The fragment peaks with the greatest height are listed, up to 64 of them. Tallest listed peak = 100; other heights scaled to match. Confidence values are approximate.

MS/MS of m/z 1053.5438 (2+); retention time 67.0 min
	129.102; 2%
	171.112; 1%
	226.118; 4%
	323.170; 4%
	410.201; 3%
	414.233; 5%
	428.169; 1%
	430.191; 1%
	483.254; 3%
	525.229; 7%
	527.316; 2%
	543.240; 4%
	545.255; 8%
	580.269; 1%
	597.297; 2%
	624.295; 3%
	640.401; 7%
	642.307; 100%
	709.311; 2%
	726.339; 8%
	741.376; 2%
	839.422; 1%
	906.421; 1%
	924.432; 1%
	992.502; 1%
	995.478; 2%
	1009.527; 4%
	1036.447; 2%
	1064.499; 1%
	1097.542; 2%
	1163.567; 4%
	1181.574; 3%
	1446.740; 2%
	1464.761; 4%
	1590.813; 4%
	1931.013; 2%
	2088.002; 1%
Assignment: GLIPGSLQNEPTASVPPQSDV (fairly confident)
PTMs: none | Precursor error: +4.3 ppm | Intensity explained: 74% | Source protein: PDZ and LIM domain protein 3 (Pdlim3, O70209) | Organism: Mus musculus | Neutral mass: 2105.073 Da | Order not shown by the fragments: G1-L2, I3-E10, P11-S14, P17-V21
Identified fragments:
	129.102; 2% [?]
	171.112; 1% [b(2)]
	226.118; 4% [int PQ]
	323.170; 4% [int PPQ]
	410.201; 3% [int PPQS]
	414.233; 5% [?]
	428.169; 1% [?]
	430.191; 1% [y(4)-H2O]
	483.254; 3% [int PGSLQ]
	525.229; 7% [int PPQSD]
	527.316; 2% [?]
	543.240; 4% [?]
	545.255; 8% [y(5)]
	580.269; 1% [?]
	597.297; 2% [int PGSLQN]
	624.295; 3% [y(6)-H2O]
	640.401; 7% [?]
	642.307; 100% [y(6)]
	709.311; 2% [?]
	726.339; 8% [?]
	741.376; 2% [y(7)]
	839.422; 1% [?]
	906.421; 1% [?]
	924.432; 1% [?]
	992.502; 1% [b(10)-NH3]
	995.478; 2% [?]
	1009.527; 4% [b(10)]
	1036.447; 2% [?]
	1064.499; 1% [?]
	1097.542; 2% [y(11)]
	1163.567; 4% [?]
	1181.574; 3% [?]
	1446.740; 2% [b(15)-H2O]
	1464.761; 4% [b(15)]
	1590.813; 4% [?]
	1931.013; 2% [?]
	2088.002; 1% [?]

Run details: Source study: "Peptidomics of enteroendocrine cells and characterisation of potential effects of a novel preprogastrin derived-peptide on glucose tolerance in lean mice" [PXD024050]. The sample analysed here came from Mus musculus. A protease was not used on the sample before the peptides were measured. Source instrument: Q Exactive.